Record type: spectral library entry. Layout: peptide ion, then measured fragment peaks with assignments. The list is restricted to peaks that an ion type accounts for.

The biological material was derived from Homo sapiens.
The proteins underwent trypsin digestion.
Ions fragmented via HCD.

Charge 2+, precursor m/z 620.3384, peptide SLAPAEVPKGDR
141.102 1.05 <int. AP-CO>
169.098 1.71 <int. AP>
173.129 6.92 <a2>
175.119 3.39 <y1>
201.124 16.67 <b2>
272.161 10.92 <b3>
298.140 2.97 <int. PAE>
369.213 1.31 <b4>
397.209 3.07 <int. PAEV>
484.762 100.00 <y9 2+>
520.281 40.61 <y10 2+>
569.297 1.26 <b6>
572.316 15.08 <y5>
611.338 1.85 <parent-H2O 2+>
611.831 1.16 <parent-NH3 2+>
668.362 2.58 <b7>
671.385 5.55 <y6>
800.429 3.75 <y7>
871.466 3.96 <y8>
968.517 29.65 <y9>
1039.557 4.50 <y10>
1065.556 1.58 <b11>
Certainty: firm

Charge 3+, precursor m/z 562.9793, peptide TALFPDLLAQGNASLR
120.081 100.00 <imm(F)>
145.097 20.31 <a2>
173.092 37.65 <b2>
175.119 38.11 <y1>
213.087 38.65 <int. PD>
286.176 13.43 <b3>
288.203 12.43 <y2>
326.171 47.71 <int. PDL>
360.157 12.22 <int. FPD>
375.234 12.10 <y3>
433.243 15.55 <b4>
446.270 15.93 <y4>
560.316 16.76 <y5>
617.335 89.01 <y6>
728.367 17.69 <y7-NH3>
740.403 16.14 <b7-H2O>
745.394 59.77 <y7>
758.407 13.68 <b7>
799.404 11.76 <y8-NH3>
816.435 78.76 <y8>
929.515 16.35 <y9>
Certainty: firm